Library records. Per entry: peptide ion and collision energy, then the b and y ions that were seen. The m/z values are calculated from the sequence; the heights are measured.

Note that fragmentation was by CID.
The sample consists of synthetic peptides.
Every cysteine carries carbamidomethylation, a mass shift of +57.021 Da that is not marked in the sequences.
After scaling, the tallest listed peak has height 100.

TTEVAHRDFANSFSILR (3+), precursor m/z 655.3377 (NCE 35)
203.103	3	b2
288.203	2	y2
332.145	4	b3
398.209	3	b7^2
401.287	4	y3
418.735	3	y7^2
431.214	4	b4
454.253	3	y8^2
455.723	9	b8^2
488.319	17	y4
502.251	4	b5
527.788	4	y9^2
529.257	15	b9^2
564.775	24	b10^2
585.301	7	y10^2
621.797	41	b11^2
635.388	27	y5
639.310	19	b6
663.352	18	y11^2
665.313	6	b12^2
722.420	20	y6
731.881	53	y12^2
738.847	11	b13^2
767.400	100	y13^2
782.363	8	b14^2
795.411	4	b7
816.934	63	y14^2
836.462	23	y7
838.905	5	b15^2
881.455	99	y15^2
895.447	11	b16^2
907.500	8	y8
910.438	3	b8
931.979	11	y16^2
1054.568	5	y9
1057.506	2	b9
1128.543	3	b10
1169.595	2	y10

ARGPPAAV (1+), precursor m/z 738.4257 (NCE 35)
228.146	13	b2
260.160	4	y3
285.167	22	b3
357.213	22	y4
382.220	24	b4
454.266	74	y5
479.272	5	b5
511.287	18	y6
550.310	35	b6
621.347	100	b7

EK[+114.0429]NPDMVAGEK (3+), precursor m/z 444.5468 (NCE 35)
147.113	1	y1
202.611	2	y4^2
252.145	7	y5^2
317.665	11	y6^2
333.177	26	y3
349.659	20	b5^2
372.188	2	b2
404.214	100	y4
415.179	22	b6^2
423.705	31	y8^2
464.713	27	b7^2
480.726	2	y9^2
486.231	8	b3
500.232	20	b8^2
503.282	40	y5
528.743	1	b9^2
593.264	2	b10^2
601.795	2	y10^2
634.323	39	y6
698.310	8	b5
829.351	7	b6

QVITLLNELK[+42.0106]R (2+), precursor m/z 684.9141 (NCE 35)
228.134	7	b2
341.218	10	b3
345.224	24	y2
407.743	1	y6^2
442.266	7	b4
458.309	21	y3
464.285	2	y7^2
514.809	13	y8^2
555.350	14	b5
571.351	10	y9^2
587.351	23	y4
620.885	1	y10^2
668.434	23	b6
701.394	100	y5
782.477	5	b7
814.478	95	y6
911.520	7	b8
927.562	30	y7
1024.604	11	b9
1028.610	50	y8
1141.694	42	y9
1194.709	19	b10

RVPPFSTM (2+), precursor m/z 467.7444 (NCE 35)
150.058	40	y1
225.645	2	b4^2
251.106	52	y2
299.179	5	b5^2
338.138	14	y3
342.695	8	b6^2
353.230	39	b3
393.219	68	b7^2
450.282	100	b4
485.206	4	y4
582.259	35	y5
597.351	67	b5
684.383	70	b6
785.430	88	b7

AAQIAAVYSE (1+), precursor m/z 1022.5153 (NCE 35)
384.224	3	b4
455.261	3	b5
497.224	5	y4
526.298	14	b6
568.261	1	y5
625.367	65	b7
639.298	3	y6
752.383	3	y7
788.430	100	b8
875.462	49	b9
880.441	2	y8

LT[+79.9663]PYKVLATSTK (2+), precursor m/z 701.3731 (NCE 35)
248.160	2	y2
295.105	5	b2
310.684	2	y6^2
335.193	7	y3
424.266	1	y8^2
436.240	7	y4
448.238	2	b7^2
483.757	2	b8^2
505.798	7	y9^2
507.277	13	y5
554.324	100	y10^2
555.221	56	b4
577.797	3	b10^2
620.361	16	y6
628.320	3	b11^2
644.831	11	y11^2
683.316	39	b5
719.430	20	y7
782.385	3	b6
847.525	10	y8
895.469	2	b7
966.506	3	b8
1010.588	5	y9
1067.554	2	b9
1107.641	27	y10
1255.633	5	b11